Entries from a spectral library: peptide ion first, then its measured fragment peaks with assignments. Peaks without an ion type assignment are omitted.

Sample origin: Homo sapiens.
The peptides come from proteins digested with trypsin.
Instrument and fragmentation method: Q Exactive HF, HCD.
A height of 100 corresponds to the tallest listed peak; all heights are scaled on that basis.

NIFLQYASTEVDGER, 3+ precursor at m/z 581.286
• peak 120.0808 90 imm F
• peak 136.0755 100 imm Y
• peak 159.0764 7 int. AS
• peak 175.1184 34 y1
• peak 187.0702 12 int. GE
• peak 200.1391 75 a2
• peak 201.1221 14 int. EV-CO
• peak 228.1339 34 b2
• peak 229.1175 8 int. EV
• peak 233.1645 24 int. IF-CO
• peak 235.1071 9 int. YA
• peak 242.1499 42 int. LQ
• peak 261.1573 16 int. IF
• peak 286.1538 11 y2-H2O
• peak 361.1835 48 y3
• peak 363.1654 7 int. QYA
• peak 375.2029 30 b3
• peak 389.2177 16 int. FLQ
• peak 459.1814 11 y4-NH3
• peak 476.2065 58 y4
• peak 488.2856 7 b4
• peak 575.2765 57 y5
• peak 704.3201 20 y6
• peak 779.4064 10 b6
• peak 892.3992 44 y8
• peak 963.4423 8 y9
• peak 1126.5110 7 y10
Chance of being right: 99%

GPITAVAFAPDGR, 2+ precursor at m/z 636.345
• peak 120.0808 31 imm F
• peak 127.0865 36 a2
• peak 155.0812 86 b2
• peak 175.1187 49 y1
• peak 232.1402 54 y2
• peak 240.1701 20 a3
• peak 242.1494 24 int. AVA
• peak 268.1651 22 b3
• peak 351.2032 10 b4-H2O
• peak 369.2144 15 b4
• peak 412.2574 9 a5
• peak 422.2402 17 b5-H2O
• peak 427.1910 13 y4-NH3
• peak 440.2500 15 b5
• peak 444.2214 22 y4
• peak 515.2567 29 y5
• peak 662.3248 49 y6
• peak 733.3621 100 y7
• peak 832.4290 71 y8
• peak 903.4684 51 y9
• peak 1004.5158 56 y10
• peak 1117.5952 13 y11
Chance of being right: 90%